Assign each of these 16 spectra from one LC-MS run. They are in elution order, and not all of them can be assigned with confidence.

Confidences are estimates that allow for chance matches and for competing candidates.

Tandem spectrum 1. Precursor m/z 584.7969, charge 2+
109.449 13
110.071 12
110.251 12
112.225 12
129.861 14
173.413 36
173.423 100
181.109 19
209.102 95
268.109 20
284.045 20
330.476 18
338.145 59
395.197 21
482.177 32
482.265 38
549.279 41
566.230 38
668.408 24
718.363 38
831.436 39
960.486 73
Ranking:
1) AHEIK(+58.01)HGYR, probability 75%
2) other, probability 25%
Fragment annotation:
209.102	b2
960.486	y7
338.145	b3
549.279	y8^2
831.436	y6
718.363	y5
395.197	y3
181.109	a2
110.071	immonium H

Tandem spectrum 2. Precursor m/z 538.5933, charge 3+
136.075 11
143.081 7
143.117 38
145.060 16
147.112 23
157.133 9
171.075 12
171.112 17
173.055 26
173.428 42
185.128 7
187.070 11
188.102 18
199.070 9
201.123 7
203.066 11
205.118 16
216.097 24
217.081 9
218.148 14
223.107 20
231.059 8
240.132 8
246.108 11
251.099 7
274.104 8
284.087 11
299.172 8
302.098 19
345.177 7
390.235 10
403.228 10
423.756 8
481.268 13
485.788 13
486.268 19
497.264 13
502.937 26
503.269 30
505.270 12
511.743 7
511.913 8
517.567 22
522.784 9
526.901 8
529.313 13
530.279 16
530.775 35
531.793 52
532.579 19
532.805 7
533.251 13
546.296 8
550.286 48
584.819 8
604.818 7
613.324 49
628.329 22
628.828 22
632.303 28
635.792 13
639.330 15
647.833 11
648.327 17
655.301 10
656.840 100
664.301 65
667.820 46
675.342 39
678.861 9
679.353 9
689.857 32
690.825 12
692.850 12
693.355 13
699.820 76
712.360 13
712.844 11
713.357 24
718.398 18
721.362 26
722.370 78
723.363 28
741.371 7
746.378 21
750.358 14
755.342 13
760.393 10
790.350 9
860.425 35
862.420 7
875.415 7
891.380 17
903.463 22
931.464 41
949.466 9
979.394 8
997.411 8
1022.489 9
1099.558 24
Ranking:
1) DGESYTDKTINGKK(+58.01), probability 40%
2) DGESYTDKTINGK(+58.01)K, probability 30%
3) other, probability 30%
Fragment annotation (top candidate):
656.840	y11^2
531.793	y9^2
613.324	y10^2
173.055	b2
721.362	y12^2
486.268	y4-18
302.098	b3
648.327	y11-17^2
205.118	y1
145.060	a2
481.268	y8^2
712.360	y12-18^2
284.087	b3-18
136.075	immonium Y
712.844	y12-17^2
647.833	y11-18^2
390.235	y3
522.784	y9-18^2
423.756	y7^2
979.394	b9-18
997.411	b9
274.104	a3
345.177	int(TDK)

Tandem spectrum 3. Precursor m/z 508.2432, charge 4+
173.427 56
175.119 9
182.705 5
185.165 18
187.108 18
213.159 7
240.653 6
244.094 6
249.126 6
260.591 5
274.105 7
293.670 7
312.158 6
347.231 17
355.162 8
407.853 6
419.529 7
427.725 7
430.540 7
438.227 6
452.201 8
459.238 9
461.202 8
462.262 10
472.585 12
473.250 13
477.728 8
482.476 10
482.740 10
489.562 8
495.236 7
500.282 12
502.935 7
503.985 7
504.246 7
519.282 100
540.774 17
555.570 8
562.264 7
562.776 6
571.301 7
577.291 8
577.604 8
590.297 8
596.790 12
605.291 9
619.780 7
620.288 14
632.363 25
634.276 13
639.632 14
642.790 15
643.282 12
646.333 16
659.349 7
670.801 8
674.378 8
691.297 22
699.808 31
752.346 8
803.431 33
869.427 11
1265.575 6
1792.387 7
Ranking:
1) LK[+58.0055]AHDEKNEC[+58.0055]NIGDTVK, probability 20%
2) LKAHDEK[+58.0055]NEC[+58.0055]NIGDTVK, probability 15%
3) other, probability 65%
Fragment annotation (top candidate):
519.282	y5
699.808	b11^2
632.363	y6
691.297	b11-17^2
347.231	y3
642.790	b10^2
639.632	y16^3
634.276	b10-17^2
462.262	y4
577.604	y15^3
752.346	b6
562.264	b9^2
274.105	int(GDT)
503.985	prec-17^4
312.158	b5^2

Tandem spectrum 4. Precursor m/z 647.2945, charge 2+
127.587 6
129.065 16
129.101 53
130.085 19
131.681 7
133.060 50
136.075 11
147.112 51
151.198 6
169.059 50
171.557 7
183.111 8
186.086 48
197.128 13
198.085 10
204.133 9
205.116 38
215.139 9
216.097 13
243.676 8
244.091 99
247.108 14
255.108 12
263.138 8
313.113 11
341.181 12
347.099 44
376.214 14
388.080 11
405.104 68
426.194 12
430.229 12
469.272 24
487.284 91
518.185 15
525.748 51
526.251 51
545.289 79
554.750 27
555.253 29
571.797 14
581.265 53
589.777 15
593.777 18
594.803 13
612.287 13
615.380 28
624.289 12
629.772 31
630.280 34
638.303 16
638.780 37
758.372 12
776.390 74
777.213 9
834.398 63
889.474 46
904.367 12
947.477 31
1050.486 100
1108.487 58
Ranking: none found

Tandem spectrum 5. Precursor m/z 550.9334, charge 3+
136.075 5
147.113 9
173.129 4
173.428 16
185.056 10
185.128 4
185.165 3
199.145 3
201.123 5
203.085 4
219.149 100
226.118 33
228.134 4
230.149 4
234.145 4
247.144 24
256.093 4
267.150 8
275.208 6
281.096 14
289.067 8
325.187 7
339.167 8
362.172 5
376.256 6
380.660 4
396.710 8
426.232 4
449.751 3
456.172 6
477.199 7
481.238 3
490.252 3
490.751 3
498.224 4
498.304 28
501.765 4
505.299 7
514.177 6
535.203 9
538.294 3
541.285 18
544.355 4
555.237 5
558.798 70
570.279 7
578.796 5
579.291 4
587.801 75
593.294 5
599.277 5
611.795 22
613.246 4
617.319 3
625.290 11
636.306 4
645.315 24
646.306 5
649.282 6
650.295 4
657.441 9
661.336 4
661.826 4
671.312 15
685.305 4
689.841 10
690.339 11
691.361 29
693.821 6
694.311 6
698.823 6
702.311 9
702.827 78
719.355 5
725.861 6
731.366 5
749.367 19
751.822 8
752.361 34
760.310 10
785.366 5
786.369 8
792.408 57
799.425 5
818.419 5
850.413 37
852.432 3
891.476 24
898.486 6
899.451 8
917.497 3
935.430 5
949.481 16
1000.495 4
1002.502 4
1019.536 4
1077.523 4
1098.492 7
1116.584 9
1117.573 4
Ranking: no reliable match

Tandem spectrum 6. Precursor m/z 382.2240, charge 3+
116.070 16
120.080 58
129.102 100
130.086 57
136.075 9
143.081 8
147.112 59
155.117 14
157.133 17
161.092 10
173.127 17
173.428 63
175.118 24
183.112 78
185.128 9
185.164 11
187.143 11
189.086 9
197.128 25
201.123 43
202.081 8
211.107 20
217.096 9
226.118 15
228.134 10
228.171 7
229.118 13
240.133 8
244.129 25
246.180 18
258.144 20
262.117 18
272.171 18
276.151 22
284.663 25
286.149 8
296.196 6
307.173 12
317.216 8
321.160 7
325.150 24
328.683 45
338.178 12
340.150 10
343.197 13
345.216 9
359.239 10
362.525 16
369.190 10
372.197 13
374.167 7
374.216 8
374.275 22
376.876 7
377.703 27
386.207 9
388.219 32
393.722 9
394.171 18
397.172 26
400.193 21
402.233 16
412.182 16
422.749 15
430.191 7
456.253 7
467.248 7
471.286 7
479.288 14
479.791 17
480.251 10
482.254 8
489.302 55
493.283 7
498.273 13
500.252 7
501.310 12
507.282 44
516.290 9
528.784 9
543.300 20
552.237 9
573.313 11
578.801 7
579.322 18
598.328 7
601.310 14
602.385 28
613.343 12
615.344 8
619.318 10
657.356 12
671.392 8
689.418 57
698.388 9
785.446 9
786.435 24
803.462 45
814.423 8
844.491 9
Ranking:
1) IS(+27.99)LNSIDKVK, probability 60%
2) (+27.99)-ISLNSIDKVK, probability 30%
Fragment annotation (top candidate):
129.102	y1-18
147.112	y1
130.086	y1-17
689.418	y6
489.302	y4
803.462	y7
507.282	y9-18^2
201.123	a2
602.385	y5
786.435	y7-17
374.275	y3
211.107	b2-18
246.180	y2
402.233	y7^2
343.197	int(DKV)
229.118	b2
345.216	y6^2
393.722	y7-17^2
516.290	y9^2
785.446	y7-18
430.191	int(S(+27.99)LNS)
228.171	y2-18

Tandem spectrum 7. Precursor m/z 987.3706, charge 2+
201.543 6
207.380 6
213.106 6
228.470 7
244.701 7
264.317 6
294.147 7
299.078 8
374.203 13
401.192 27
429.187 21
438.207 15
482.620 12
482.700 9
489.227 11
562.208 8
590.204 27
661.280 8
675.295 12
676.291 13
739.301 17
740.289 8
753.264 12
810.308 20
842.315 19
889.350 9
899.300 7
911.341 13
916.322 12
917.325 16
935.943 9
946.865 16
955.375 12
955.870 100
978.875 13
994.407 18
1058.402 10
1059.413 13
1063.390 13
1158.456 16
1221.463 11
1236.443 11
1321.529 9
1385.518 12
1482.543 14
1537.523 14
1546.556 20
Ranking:
1) AGYHC[+58.0055]YYFGDGEDGSM[+15.9949]K, probability 90%
Fragment annotation:
401.192	a4
590.204	b5
429.187	b4
994.407	y10-64
739.301	y7
438.207	y4
911.341	y9
374.203	y4-64
1063.390	b8
978.875	prec-17^2
1059.413	y10 iso1
675.295	y7-64
753.264	b6
916.322	b7
1221.463	y11
489.227	y5-64
1058.402	y10
562.208	a5
294.147	y2

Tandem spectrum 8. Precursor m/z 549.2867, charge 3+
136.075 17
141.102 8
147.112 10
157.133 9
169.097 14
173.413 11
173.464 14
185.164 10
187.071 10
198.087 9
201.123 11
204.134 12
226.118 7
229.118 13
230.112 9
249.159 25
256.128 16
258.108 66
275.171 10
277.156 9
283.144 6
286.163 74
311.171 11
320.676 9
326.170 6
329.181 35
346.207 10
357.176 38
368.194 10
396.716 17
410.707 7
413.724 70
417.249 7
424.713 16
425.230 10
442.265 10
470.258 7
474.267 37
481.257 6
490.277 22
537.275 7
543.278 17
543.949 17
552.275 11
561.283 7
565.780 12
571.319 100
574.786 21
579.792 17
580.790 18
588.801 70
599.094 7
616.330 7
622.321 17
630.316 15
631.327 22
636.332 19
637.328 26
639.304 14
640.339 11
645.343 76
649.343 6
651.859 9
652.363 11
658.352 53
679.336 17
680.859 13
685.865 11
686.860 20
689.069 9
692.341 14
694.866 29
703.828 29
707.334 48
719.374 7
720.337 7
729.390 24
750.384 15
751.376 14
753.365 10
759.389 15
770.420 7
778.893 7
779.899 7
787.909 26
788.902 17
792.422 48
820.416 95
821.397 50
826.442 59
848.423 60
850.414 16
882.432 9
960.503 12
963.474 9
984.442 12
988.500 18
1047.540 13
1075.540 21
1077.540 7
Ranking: unknown

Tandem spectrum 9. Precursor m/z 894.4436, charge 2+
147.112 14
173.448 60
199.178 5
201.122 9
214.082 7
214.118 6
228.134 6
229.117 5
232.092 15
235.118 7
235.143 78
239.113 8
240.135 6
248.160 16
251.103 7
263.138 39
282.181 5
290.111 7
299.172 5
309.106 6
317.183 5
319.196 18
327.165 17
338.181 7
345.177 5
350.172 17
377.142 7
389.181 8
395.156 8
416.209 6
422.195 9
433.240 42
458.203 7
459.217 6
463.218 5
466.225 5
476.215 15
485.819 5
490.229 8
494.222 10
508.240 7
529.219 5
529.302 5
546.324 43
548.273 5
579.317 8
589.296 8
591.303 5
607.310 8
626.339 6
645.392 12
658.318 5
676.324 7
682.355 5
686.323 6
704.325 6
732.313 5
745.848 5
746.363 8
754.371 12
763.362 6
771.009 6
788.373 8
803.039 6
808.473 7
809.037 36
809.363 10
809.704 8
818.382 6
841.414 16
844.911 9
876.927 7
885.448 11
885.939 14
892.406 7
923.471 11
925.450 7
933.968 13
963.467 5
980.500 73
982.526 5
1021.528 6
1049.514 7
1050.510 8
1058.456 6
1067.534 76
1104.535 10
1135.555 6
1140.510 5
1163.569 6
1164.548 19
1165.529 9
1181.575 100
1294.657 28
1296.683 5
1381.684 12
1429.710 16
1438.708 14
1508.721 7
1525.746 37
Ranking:
1) VYSGSLNSGS(+27.99)YVLNATK, probability 85%
2) other, probability 15%
PTMs: formylation on S10 | Theoretical neutral mass: 1786.8737 Da | Intensity explained: 62% | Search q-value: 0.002 | Stretches of unproven order: S10-Y11
Fragment annotation:
1181.575	y11
235.143	a2
1067.534	y10
980.500	y9
546.324	y5
433.240	y4
263.138	b2
1525.746	y15
1294.657	y12
1164.548	y11-17
319.196	y3
350.172	b3
248.160	y2
232.092	int(SGS)
476.215	b5-18
147.112	y1
1438.708	y14
645.392	y6
754.371	y15-18^2
1381.684	y13
923.471	y8
494.222	b5
201.122	int(SL)
844.911	y16^2
607.310	b6
589.296	b6-18
389.181	b4-18
395.156	int(YSGS)
1050.510	y10-17
1049.514	y10-18
1508.721	y15-17
214.082	int(SGS-18)
251.103	int(YS)
228.134	int(LN)
1163.569	y11-18
416.209	y4-17
704.325	b7-17
529.302	y5-17
466.225	a5
963.467	y9-17
345.177	int(SGSL)
299.172	int(LNA)

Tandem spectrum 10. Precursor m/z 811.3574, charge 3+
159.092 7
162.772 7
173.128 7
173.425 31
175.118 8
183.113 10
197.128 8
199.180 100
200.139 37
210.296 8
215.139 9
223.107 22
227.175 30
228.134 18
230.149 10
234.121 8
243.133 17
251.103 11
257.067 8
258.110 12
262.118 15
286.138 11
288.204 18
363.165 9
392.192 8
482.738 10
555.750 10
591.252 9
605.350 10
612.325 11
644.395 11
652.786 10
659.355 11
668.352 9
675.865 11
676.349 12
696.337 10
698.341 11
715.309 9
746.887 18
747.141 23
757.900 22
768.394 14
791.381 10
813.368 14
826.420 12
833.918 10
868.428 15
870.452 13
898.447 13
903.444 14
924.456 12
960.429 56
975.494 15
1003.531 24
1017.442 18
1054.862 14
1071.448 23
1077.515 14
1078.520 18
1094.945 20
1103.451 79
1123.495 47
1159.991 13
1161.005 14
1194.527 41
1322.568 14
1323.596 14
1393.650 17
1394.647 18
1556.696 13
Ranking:
1) IIGDNTDM(+15.99)YAQAYFDYDSK(+58.01)K, probability 65%
2) other, probability 35%
Fragment annotation:
199.180	a2
1103.451	y18^2
960.429	y7
1123.495	y8
1194.527	y9
227.175	b2
1071.448	y18-64^2
1094.945	y18-17^2
1017.442	y16^2
1394.647	y11 iso1
1393.650	y11
813.368	y6
1322.568	y10
1159.991	y19^2
1556.696	y12
698.341	y5
286.138	int(IGD)
652.786	y10-18^2
363.165	int(YAQ)

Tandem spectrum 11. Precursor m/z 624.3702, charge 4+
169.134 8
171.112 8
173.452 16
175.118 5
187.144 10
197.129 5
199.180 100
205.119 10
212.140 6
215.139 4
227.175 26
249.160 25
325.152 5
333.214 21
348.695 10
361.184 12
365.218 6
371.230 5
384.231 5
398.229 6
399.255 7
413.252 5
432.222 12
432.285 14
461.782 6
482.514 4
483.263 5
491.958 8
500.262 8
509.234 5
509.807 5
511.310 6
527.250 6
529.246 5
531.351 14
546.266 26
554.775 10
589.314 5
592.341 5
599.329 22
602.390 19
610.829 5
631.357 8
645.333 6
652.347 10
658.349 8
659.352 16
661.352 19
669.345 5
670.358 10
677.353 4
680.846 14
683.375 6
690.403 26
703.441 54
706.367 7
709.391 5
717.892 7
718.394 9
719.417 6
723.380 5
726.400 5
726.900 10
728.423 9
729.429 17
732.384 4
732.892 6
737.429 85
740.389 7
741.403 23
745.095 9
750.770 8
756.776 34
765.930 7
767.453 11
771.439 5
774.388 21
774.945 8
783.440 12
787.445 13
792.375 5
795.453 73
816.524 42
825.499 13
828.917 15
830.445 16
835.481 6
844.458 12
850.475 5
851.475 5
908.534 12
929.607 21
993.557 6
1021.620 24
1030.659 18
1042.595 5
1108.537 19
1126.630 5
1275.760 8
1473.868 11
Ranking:
1) LIGSAQRVPVPTGSTTILTAVVKK(+58.01), probability 65%
2) LIGSAQRVPVPTGSTTILTAVVK(+58.01)K, probability 10%
3) other, probability 25%
Fragment annotation (top candidate):
199.180	a2
737.429	y14^2
703.441	y6
816.524	y7
756.776	y22^3
227.175	b2
1021.620	b10
929.607	y8
333.214	y2
602.390	y5
1030.659	y9
531.351	y4
432.285	y3
825.499	b8
783.440	b16^2
1473.868	y14
187.144	int(TI-28)
205.119	y1
728.423	y14-18^2
1275.760	y12
169.134	int(VP-28)
171.112	int(IG)
491.958	y14^3
461.782	b9^2
835.481	y16^2
511.310	b10^2
371.230	b4
413.252	b8^2
197.129	int(VP)
709.391	b7-17
215.139	int(TI)

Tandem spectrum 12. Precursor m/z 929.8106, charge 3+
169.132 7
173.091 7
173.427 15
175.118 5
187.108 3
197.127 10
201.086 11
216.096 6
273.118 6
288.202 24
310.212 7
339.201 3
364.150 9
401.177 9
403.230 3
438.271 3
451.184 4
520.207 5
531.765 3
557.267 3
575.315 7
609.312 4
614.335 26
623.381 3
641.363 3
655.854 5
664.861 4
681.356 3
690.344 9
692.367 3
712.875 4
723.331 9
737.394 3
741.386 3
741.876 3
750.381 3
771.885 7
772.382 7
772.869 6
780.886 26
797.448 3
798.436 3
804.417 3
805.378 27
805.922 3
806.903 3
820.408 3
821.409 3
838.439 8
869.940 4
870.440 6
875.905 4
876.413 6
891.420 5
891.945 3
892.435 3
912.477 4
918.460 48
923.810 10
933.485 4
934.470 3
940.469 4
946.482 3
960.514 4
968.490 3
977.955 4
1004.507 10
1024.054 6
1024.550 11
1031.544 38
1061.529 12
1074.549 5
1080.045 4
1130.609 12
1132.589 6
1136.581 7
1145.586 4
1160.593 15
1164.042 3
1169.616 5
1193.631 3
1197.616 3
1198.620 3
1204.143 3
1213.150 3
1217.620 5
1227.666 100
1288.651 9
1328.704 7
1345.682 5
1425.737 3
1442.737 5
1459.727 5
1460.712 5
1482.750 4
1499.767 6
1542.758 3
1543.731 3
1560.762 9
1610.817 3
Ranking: unidentified

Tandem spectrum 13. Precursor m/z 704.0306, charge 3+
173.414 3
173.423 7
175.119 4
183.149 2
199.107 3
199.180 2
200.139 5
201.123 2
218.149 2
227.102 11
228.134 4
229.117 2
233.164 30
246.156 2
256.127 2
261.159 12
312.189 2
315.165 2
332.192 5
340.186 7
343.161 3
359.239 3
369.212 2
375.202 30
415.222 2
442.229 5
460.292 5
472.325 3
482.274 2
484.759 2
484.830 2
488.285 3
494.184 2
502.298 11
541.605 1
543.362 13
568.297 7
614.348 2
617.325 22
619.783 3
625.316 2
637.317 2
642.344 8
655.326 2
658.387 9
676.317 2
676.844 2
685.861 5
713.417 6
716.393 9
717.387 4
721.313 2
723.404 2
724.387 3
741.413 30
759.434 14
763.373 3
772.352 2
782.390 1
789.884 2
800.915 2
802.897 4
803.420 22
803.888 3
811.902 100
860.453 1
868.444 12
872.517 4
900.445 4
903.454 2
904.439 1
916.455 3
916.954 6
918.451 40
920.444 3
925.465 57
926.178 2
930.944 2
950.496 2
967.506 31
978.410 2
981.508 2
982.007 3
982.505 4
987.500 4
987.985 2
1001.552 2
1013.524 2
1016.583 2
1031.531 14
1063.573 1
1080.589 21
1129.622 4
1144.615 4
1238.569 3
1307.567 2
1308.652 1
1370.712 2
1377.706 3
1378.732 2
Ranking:
1) FINLPGTTDQELTDALIAR + a sodium ion in place of a proton (+21.982 Da) (site open), probability 90%
Fragment annotation:
811.902	y15^2
925.465	y17^2
375.202	b3
233.164	a2
759.434	y7
543.362	y5
868.444	y16^2
261.159	b2
658.387	y6
916.954	y17-17^2
460.292	a4
200.139	int(IN-28)
872.517	y8
982.505	y18^2 iso1
802.897	y15-18^2
175.119	y1
228.134	int(IN)
1129.622	y10
359.239	y3
916.455	y17-18^2
763.373	y14^2
472.325	y4
982.007	y18^2
1238.569	b11
488.285	b4
1001.552	y9
246.156	y2
369.212	int(LPGT)
494.184	int(PGTTD(+21.98))
256.127	int(PGT)

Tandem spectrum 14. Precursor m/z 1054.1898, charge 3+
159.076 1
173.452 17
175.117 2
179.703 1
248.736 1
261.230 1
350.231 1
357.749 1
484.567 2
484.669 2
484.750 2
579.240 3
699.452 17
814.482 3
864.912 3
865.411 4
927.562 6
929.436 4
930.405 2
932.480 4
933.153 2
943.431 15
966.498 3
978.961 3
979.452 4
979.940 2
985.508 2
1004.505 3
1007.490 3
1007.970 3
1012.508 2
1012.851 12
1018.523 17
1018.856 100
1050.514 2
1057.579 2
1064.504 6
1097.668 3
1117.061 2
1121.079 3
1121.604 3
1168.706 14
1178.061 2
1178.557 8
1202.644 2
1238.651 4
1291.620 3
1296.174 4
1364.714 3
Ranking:
1) VGC[+58.0055]GFDAYKEEFVDMIEAGILDPVKVTR at M+1, probability 60%
2) other, probability 40%
Fragment annotation:
699.452	y6
1168.706	y11
927.562	y8
814.482	y7
1097.668	y10
175.117	y1
350.231	y6^2

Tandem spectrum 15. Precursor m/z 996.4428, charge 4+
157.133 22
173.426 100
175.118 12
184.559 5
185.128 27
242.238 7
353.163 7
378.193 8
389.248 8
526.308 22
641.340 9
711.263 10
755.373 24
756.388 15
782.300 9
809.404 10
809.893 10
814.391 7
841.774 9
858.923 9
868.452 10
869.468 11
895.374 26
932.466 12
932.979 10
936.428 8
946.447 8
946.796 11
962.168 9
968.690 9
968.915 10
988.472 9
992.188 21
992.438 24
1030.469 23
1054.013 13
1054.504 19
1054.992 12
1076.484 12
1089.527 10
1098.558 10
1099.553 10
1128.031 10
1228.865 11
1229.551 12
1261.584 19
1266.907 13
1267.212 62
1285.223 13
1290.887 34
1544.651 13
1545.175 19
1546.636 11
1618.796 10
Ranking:
1) LADDDDLHPYDTEDNFDQFVK(+58.01)DFATEINDHTIR, probability 35%
2) other, probability 65%
Fragment annotation:
185.128	b2
895.374	b8
992.438	b9
755.373	y6
526.308	y4
157.133	a2
992.188	prec-17^4
1266.907	y31^3
1054.013	y17^2
932.466	y15^2
175.118	y1
809.404	y13^2
868.452	y7
1099.553	y9 iso1
1098.558	y9
858.923	y14^2
641.340	y5
389.248	y3
378.193	y6^2

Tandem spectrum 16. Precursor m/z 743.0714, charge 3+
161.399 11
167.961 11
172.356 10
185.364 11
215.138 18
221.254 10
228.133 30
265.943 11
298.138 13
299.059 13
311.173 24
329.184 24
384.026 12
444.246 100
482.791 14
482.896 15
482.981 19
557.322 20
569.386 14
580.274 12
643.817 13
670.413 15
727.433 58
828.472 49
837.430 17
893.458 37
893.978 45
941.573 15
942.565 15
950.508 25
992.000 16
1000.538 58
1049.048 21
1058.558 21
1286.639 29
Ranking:
1) INTILQSAFFELTGIIPAEK + a sodium ion in place of a proton (+21.982 Da) (site open), probability 40%
2) other, probability 60%
Fragment annotation:
444.246	y4
727.433	y7
1000.538	y18^2
828.472	y8
893.458	y16^2
228.133	b2
1286.639	b11
311.173	b3-18
329.184	b3
1049.048	y19-17^2
557.322	y5
215.138	int(TI)
670.413	y6
941.573	y9
298.138	int(PAE)

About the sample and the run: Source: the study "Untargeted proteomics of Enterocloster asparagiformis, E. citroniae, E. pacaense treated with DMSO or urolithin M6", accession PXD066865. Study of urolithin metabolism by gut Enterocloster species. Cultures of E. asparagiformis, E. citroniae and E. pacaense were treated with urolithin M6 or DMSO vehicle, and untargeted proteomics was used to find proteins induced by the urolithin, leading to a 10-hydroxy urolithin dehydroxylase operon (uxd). Recorded for this sample: material: cell lysate; treatment: vehicle (DMSO); time: 4 h. Protein digestion was performed with trypsin. Data acquired on Orbitrap Fusion.